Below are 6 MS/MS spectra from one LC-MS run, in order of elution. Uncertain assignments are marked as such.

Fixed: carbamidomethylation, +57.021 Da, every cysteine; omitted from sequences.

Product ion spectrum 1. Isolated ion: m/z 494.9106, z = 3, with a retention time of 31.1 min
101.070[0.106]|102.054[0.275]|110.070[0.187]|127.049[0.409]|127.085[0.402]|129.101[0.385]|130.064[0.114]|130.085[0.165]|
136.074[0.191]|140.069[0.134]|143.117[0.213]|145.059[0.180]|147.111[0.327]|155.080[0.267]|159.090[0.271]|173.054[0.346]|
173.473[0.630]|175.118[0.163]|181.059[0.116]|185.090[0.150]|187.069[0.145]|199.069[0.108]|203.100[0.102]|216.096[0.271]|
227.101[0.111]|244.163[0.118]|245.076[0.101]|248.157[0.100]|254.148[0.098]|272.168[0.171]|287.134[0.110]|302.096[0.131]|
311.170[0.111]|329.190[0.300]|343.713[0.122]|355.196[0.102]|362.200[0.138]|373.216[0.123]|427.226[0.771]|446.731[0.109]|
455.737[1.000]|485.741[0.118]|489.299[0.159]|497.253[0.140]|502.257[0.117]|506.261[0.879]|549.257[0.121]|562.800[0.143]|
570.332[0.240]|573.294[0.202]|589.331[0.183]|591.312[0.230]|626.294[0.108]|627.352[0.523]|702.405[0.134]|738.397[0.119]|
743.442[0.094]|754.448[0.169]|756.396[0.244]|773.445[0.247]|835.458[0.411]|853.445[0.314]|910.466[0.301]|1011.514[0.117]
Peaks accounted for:
y(1)	175.118
y(2)	272.168
y(3)	329.190
y(5)	570.332
y(6)	627.352
y(7)	756.396
y(8)	853.445
y(8)++	427.226
y(9)	910.466
y(9)++	455.737
y(10)	1011.514
y(10)++	506.261
y(11)++	562.800
y(12)++	591.312
b(2)	173.054
b(3)	302.096
y(9)-H2O++	446.731
y(10)-H2O++	497.253
a(2)	145.059
int. GP-CO	127.085
int. GP	155.080
int. EG	187.069
int. PE	227.101
int. DE	245.076
imm E	102.054
Peptide: GDEGLTGPEGP[+15.9949]KGPR (moderate)

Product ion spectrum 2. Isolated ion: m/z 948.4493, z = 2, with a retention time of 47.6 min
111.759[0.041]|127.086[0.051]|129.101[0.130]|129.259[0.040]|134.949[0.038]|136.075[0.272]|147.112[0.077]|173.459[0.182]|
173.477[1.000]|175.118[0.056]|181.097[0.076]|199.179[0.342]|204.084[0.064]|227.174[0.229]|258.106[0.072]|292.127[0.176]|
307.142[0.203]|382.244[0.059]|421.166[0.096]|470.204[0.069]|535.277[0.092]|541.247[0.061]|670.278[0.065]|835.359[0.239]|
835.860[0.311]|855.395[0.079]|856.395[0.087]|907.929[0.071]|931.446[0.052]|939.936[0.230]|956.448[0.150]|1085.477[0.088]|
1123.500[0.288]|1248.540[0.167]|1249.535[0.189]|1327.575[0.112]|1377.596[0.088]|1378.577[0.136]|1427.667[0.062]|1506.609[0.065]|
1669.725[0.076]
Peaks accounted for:
y(1)	147.112
y(2)	307.142
y(3)	470.204
y(4)	541.247
y(5)	670.278
y(7)	855.395
y(8)	956.448
y(9)	1085.477
y(10)	1248.540
y(11)	1377.596
b(2)	227.174
y(1)-H2O	129.101
a(2)	199.179
imm Y	136.075
y(7) 13C	856.395
y(10) 13C	1249.535
Peptide: LIYQEYETGKEAYCK via the M+1 peak (strong)

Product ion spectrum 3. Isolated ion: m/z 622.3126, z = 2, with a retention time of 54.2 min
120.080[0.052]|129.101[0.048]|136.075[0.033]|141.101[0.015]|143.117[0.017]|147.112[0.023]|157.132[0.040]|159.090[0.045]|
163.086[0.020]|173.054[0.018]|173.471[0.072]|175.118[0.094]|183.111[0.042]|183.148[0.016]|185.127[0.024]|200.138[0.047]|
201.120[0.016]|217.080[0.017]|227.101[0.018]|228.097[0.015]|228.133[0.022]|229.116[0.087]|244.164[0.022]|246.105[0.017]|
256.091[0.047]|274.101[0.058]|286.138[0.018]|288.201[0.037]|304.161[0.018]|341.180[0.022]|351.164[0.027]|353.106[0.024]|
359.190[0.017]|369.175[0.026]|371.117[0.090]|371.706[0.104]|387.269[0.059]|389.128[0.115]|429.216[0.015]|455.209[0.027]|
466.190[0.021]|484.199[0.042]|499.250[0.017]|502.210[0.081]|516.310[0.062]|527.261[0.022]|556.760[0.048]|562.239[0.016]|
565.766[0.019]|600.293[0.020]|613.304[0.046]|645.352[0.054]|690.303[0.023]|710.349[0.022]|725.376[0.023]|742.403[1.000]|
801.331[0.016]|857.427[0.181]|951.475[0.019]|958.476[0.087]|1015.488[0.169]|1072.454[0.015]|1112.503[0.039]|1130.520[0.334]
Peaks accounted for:
y(1)	175.118
y(2)	288.201
y(3)	387.269
y(4)	516.310
y(5)	645.352
y(6)	742.403
y(6)++	371.706
y(7)	857.427
y(7)++	429.216
y(8)	958.476
y(10)	1130.520
y(10)++	565.766
b(2)	229.116
b(3)	286.138
b(5)	502.210
y(6)-NH3	725.376
y(9)-H2O++	499.250
y(10)-H2O	1112.503
y(10)-H2O++	556.760
b(4)-H2O	369.175
b(5)-H2O	484.199
a(2)	201.120
precursor-H2O++	613.304
int. N[+0.9840]G	173.054
int. TD	217.080
int. PE	227.101
int. N[+0.9840]GT-H2O	256.091
int. N[+0.9840]GT	274.101
int. N[+0.9840]GTD	389.128
int. PEEV	455.209
Peptide: LN[+0.9840]GTDPEEVIR (very strong)

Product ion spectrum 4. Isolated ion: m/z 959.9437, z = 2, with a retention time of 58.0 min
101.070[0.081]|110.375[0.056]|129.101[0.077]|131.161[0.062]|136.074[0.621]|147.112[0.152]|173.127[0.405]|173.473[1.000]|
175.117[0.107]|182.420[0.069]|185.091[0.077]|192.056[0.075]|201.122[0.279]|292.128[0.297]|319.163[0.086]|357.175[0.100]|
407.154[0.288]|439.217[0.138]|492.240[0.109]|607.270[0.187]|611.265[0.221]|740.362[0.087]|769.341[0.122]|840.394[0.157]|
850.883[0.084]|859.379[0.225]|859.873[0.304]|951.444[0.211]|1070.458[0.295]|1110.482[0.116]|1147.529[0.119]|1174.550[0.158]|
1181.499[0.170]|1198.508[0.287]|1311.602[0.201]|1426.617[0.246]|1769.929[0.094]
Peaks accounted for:
y(1)	147.112
y(3)	439.217
y(5)	611.265
y(7)	840.394
y(9)	1070.458
y(10)	1198.508
y(11)	1311.602
y(12)	1426.617
y(14)++	859.379
b(2)	201.122
b(4)	492.240
b(5)	607.270
y(1)-H2O	129.101
y(10)-NH3	1181.499
y(13)-NH3++	769.341
a(2)	173.127
int. YQ	292.128
int. QDI	357.175
int. YQD	407.154
imm Q	101.070
imm Y	136.074
y(14)++ 13C	859.873
Peptide: SLYQDIQDDTKGDYEK via the M+1 peak (very strong)

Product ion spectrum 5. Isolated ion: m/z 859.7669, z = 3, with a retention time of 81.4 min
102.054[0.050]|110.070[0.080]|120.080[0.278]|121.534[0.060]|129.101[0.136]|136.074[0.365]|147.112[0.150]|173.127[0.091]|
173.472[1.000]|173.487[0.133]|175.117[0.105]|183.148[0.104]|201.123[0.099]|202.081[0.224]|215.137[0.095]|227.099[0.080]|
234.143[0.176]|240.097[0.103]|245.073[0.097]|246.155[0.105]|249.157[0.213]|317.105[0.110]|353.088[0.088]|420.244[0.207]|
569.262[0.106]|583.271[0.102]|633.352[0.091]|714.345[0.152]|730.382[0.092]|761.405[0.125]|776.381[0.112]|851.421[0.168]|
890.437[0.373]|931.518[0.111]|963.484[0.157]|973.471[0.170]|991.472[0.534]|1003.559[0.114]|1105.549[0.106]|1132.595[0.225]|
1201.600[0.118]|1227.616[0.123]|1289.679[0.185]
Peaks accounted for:
y(1)	147.112
y(2)	234.143
y(4)	420.244
y(6)	633.352
y(7)	761.405
y(9)	1003.559
y(10)	1132.595
b(6)	776.381
b(7)	890.437
b(8)	991.472
b(10)	1201.600
y(1)-H2O	129.101
b(8)-H2O	973.471
b(12)-NH3++	714.345
b(16)-H2O++	963.484
int. DE	245.073
int. PLQDE	583.271
imm E	102.054
imm Y	136.074
Peptide: RLDDYLNTPLQDELEQNVSVSK via the M+1 peak (very strong)
Protein's organism: Labeo rohita

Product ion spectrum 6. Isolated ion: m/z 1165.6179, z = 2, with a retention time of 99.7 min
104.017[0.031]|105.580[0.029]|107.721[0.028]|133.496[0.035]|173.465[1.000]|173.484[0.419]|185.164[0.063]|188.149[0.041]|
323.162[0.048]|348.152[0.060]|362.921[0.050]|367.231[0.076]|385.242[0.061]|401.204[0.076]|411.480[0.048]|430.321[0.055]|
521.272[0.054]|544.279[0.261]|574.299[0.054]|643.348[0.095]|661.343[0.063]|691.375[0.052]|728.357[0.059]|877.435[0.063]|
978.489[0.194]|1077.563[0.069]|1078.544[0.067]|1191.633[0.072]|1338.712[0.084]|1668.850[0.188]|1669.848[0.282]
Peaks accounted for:
y(5)	544.279
y(6)	643.348
y(8)	877.435
y(9)	978.489
y(10)	1077.563
y(15)	1668.850
b(4)	385.242
b(6)	661.343
b(4)-H2O	367.231
a(2)	185.164
int. AEF	348.152
int. PSFFLV	691.375
y(15) 13C	1669.848
Peptide: VITAEFPSFFLVTAYVPNASR via the M+1 peak (strong)
Protein's organism: Labeo rohita

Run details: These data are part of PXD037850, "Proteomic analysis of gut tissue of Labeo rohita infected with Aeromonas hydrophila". The sample analysed here came from Labeo rohita. The protease here was trypsin. Peptides were fragmented with HCD and the spectra were recorded on Orbitrap Fusion.